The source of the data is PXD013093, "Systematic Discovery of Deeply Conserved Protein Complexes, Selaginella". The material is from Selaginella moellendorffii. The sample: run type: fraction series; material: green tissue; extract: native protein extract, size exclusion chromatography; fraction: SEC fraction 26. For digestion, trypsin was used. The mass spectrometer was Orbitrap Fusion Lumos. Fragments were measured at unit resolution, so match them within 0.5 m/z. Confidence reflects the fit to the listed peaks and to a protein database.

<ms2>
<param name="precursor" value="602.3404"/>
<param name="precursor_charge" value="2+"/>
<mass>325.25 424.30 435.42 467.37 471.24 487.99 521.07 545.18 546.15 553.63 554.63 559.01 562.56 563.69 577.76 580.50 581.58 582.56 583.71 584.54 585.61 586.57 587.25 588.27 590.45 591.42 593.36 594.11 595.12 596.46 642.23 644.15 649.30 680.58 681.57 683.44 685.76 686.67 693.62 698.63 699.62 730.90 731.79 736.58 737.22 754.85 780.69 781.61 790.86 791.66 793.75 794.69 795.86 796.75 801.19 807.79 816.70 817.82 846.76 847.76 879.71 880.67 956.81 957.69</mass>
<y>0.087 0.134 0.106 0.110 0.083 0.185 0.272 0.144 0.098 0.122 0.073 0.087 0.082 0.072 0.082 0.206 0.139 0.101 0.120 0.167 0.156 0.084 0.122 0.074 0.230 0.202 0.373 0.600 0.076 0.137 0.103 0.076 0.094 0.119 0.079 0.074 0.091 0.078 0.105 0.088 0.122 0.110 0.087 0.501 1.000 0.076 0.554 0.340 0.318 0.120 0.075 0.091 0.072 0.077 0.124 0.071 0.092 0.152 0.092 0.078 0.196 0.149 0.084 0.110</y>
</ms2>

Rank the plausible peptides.
- NPLVSLIYER: 99%

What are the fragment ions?
325.25 = b3+, 424.30 = b4+, 467.37 = y3+, 580.50 = y4+, 593.36 = p-H2O++, 693.62 = y5+, 780.69 = y6+, 781.61 = y6+ isotope, 879.71 = y7+